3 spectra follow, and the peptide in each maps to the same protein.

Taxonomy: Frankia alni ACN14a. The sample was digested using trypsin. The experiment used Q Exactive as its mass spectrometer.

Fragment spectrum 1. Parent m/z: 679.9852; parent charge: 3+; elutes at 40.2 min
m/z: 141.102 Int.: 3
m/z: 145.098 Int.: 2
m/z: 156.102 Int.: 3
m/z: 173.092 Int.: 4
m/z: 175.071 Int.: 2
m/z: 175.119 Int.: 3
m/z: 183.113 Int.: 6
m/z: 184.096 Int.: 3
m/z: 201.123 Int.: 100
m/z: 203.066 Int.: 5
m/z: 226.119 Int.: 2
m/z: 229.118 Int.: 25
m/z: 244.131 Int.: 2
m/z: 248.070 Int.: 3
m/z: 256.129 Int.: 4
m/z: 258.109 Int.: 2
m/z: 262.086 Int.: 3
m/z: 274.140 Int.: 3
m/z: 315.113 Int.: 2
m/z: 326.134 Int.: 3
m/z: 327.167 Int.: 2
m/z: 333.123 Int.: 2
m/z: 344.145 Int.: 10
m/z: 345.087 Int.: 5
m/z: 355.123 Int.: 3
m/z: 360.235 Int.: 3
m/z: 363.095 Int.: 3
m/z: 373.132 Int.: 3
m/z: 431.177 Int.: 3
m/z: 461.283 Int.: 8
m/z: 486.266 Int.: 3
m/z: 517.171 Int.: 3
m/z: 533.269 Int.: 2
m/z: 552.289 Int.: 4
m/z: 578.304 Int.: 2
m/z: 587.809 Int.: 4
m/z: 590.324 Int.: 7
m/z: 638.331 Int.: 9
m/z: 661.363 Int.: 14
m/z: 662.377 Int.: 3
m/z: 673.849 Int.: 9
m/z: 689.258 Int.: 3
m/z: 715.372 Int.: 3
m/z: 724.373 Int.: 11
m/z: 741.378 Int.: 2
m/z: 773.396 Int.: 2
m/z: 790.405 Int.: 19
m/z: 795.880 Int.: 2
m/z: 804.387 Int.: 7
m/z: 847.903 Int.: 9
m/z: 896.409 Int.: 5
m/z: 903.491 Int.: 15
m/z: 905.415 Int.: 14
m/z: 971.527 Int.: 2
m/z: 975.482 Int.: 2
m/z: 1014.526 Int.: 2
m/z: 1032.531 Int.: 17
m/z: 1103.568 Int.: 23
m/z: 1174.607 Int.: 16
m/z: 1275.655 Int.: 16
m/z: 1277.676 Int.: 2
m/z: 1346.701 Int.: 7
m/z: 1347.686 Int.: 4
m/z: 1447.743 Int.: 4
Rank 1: DLDSC[Carbamidomethyl]TATAAEIEAETGRK (99%)
Fragment annotation: 145.10 internal-TA-CO, 173.09 internal-TA, 175.07 internal-DS-CO, 201.12 a2, 203.07 internal-DS, 226.12 internal-ATA-H2O, 229.12 b2, 244.13 internal-ATA, 248.07 internal-SC[Carbamidomethyl], 256.13 internal-TAT-H2O, 262.09 internal-C[Carbamidomethyl]T, 274.14 internal-TAT, 315.11 internal-C[Carbamidomethyl]TA-H2O, 326.13 b3-H2O, 333.12 internal-C[Carbamidomethyl]TA, 344.15 b3, 345.09 internal-DSC[Carbamidomethyl]-H2O, 360.24 y3, 363.10 internal-DSC[Carbamidomethyl], 431.18 b4, 461.28 y4, 552.29 y10(2+), 587.81 y11(2+), 590.32 y5, 638.33 y12(2+), 661.36 y6, 673.85 y13(2+), 715.37 y14-H2O(2+), 724.37 y14(2+), 790.41 y7, 795.88 y15-NH3(2+), 804.39 y15(2+), 847.90 y16(2+), 896.41 y17-H2O(2+), 903.49 y8, 905.42 y17(2+), 1014.53 y9-H2O, 1032.53 y9, 1103.57 y10, 1174.61 y11, 1275.66 y12, 1346.70 y13, 1447.74 y14

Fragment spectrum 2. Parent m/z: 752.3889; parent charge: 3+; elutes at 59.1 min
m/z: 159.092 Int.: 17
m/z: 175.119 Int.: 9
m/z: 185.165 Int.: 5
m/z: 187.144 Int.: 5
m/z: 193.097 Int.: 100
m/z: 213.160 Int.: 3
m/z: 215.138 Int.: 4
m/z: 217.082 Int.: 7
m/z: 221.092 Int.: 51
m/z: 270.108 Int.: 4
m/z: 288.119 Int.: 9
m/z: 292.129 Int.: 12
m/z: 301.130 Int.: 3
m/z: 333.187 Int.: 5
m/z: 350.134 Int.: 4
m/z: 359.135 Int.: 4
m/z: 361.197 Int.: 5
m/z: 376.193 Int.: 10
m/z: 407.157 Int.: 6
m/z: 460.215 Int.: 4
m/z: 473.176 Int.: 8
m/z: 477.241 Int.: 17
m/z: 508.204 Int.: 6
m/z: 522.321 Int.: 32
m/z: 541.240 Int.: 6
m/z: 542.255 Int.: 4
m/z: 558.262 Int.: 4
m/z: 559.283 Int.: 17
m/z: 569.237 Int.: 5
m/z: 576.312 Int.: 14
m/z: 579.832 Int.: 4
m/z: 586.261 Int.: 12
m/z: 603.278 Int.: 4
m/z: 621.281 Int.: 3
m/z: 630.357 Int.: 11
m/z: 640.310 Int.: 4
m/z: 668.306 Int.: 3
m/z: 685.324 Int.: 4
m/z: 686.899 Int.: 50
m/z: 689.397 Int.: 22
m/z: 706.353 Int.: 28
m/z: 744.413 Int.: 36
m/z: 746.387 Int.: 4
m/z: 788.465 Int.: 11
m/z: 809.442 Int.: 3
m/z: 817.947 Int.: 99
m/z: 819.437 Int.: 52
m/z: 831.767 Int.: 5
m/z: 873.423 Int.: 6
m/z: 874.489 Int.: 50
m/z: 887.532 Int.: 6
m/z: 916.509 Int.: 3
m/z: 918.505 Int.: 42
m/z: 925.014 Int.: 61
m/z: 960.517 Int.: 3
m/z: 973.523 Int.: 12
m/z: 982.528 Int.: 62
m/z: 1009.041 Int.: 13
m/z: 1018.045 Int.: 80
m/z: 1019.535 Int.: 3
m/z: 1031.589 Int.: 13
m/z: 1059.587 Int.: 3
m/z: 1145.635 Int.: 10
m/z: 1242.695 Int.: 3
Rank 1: GYADTLFDLTDRVVLVTGGSR (90%)
Fragment annotation: 175.12 y1, 185.17 internal-VL-CO, 187.14 internal-TL-CO, 193.10 a2, 213.16 internal-VL, 215.14 internal-TL, 217.08 internal-DT, 221.09 b2, 270.11 internal-ADT-H2O, 288.12 internal-ADT, 292.13 b3, 350.13 internal-YAD, 376.19 y4, 407.16 b4, 460.22 y5-NH3, 477.24 y5, 508.20 b5, 522.32 y10(2+), 559.28 y6-NH3, 576.31 y6, 579.83 y11(2+), 603.28 b6-H2O, 630.36 y12(2+), 686.90 y13(2+), 689.40 y7, 744.41 y14(2+), 746.39 p-H2O(3+), 788.47 y8, 809.44 y15-NH3(2+), 817.95 y15(2+), 874.49 y16(2+), 887.53 y9, 916.51 y17-NH3(2+), 925.01 y17(2+), 973.52 y18-H2O(2+), 982.53 y18(2+), 1009.04 y19-H2O(2+), 1018.05 y19(2+)

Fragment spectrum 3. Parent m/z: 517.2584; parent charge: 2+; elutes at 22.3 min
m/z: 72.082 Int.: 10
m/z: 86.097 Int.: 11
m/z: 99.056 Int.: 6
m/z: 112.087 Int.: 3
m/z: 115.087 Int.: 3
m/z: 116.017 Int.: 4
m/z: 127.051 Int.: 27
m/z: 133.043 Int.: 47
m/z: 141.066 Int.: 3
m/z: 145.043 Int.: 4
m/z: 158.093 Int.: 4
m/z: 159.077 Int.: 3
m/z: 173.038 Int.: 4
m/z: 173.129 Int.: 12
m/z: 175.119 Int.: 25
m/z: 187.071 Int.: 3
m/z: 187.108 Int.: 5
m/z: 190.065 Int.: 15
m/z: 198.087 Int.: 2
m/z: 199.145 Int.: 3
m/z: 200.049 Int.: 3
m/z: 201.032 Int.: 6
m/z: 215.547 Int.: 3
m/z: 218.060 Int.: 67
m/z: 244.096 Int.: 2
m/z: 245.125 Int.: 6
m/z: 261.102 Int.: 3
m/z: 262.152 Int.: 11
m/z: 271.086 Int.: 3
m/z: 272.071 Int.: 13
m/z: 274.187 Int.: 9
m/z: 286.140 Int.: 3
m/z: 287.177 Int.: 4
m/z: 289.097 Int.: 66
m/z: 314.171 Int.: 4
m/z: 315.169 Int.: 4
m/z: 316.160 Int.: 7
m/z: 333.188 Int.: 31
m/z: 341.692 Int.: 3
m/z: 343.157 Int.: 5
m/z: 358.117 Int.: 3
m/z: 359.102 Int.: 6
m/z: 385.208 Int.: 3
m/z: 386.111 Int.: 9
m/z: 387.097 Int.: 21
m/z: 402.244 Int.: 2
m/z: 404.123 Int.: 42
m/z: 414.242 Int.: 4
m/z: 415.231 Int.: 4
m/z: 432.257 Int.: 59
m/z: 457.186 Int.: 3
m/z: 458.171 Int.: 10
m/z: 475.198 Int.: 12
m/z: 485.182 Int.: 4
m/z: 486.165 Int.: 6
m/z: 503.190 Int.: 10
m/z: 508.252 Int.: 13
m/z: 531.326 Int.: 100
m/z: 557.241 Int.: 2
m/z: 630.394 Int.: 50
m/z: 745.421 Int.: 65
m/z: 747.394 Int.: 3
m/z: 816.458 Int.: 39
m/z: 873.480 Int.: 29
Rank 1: C[Carbamidomethyl]GADVVVASR (99%)
Fragment annotation: 72.08 imm. V, 112.09 imm. R-NH3, 133.04 a1, 141.07 internal-AS-H2O, 158.09 y1-NH3, 159.08 internal-AS, 175.12 y1, 187.07 internal-AD, 190.07 a2, 199.15 internal-VV, 200.05 b2-H2O, 218.06 b2, 245.13 y2-NH3, 261.10 a3, 262.15 y2, 271.09 b3-H2O, 286.14 internal-ADV, 289.10 b3, 314.17 internal-DVV, 316.16 y3-NH3, 333.19 y3, 385.21 internal-ADVV, 386.11 b4-H2O, 404.12 b4, 414.24 y4-H2O, 415.23 y4-NH3, 432.26 y4, 475.20 a5, 485.18 b5-H2O, 503.19 b5, 508.25 p-H2O(2+), 531.33 y5, 630.39 y6, 745.42 y7, 816.46 y8, 873.48 y9

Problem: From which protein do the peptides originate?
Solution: 3-oxoacyl-[acyl-carrier protein] reductase (FRAAL3560, Q0RJV7).

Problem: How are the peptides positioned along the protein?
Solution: GYADTLFDLTDRVVLVTGGSR (2-22), CGADVVVASR (35-44), DLDSCTATAAEIEAETGRK (45-63).

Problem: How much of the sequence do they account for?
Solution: 20%, that is 50 of 253 residues.